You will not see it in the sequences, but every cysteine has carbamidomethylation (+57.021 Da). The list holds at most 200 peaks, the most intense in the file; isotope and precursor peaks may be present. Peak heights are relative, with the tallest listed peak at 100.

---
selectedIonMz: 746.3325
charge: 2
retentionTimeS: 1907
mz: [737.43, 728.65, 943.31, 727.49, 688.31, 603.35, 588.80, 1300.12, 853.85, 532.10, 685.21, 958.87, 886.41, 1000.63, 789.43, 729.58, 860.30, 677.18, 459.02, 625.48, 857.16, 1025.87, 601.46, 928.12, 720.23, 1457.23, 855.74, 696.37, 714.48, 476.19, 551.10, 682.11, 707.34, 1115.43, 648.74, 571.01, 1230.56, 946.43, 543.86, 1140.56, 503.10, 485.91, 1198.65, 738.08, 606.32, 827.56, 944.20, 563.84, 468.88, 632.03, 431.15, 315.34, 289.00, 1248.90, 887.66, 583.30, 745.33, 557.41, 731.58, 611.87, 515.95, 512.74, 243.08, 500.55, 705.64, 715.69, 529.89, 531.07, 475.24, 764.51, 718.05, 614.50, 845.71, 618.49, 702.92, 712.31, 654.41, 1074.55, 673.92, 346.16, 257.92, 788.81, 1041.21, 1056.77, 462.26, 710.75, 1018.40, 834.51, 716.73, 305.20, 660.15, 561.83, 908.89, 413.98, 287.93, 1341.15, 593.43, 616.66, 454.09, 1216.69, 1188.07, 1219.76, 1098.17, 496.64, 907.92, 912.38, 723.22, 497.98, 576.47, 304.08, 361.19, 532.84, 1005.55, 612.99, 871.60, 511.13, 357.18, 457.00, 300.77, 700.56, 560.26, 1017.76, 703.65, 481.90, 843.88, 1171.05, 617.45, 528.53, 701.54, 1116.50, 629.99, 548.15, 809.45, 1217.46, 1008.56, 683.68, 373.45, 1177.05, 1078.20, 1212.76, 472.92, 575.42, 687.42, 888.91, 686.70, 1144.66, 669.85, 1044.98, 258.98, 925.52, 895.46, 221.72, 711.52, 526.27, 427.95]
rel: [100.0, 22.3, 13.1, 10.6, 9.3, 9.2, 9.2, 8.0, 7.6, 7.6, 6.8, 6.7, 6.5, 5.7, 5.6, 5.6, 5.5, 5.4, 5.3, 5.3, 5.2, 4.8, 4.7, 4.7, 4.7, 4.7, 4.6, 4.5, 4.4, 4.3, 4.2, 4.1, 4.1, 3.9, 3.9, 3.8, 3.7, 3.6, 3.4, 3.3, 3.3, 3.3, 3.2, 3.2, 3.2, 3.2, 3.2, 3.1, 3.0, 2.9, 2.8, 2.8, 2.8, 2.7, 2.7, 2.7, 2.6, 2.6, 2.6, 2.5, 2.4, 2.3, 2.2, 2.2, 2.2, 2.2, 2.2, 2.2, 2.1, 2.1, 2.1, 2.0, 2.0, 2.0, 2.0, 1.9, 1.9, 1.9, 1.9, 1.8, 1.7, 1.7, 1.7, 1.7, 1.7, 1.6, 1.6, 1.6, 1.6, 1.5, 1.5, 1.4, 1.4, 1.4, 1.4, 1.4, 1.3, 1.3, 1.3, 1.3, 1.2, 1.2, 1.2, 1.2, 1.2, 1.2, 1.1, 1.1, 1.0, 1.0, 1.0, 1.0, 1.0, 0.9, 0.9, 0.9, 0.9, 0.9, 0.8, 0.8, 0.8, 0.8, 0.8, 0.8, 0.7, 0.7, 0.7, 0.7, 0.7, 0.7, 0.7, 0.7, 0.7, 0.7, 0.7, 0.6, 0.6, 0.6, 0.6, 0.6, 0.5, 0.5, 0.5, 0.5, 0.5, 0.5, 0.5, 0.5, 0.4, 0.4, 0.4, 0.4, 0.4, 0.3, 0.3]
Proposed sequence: QM[Oxidation]TDNPWADIER 99%
Calculated mass: 1490.6460 Da; Mass error: +3.0 ppm; Bonds covered: 5 of 11; From protein: 30S ribosomal protein S1 (Amuc_0247, B2UME1); Protein's organism: Akkermansia muciniphila; Measured neutral mass: 1490.650 Da
Peaks accounted for: {"737.43": "prec-H2O++", "943.31": "b8-NH3", "603.35": "y5", "685.21": "b6-H2O", "886.41": "y7", "1000.63": "y8", "789.43": "y6", "1115.43": "y9", "1198.65": "y10-H2O", "606.32": "b5", "944.20": "b8-NH3 isotope", "475.24": "b4-NH3", "1116.50": "y9 isotope"}

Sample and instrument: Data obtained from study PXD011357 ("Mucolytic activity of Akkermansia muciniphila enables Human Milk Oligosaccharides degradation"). The sample was sourced from Akkermansia muciniphila ATCC BAA-835. The sample: strain: Muc T (ATCC BAA-835); material: cells; genotype: wild type; medium: basal medium with 0.5% purified mucin; time: 15 h. The digesting enzyme was trypsin. Setup: LTQ Orbitrap, CID. Fragments were measured at unit resolution, so match them within 0.5 m/z.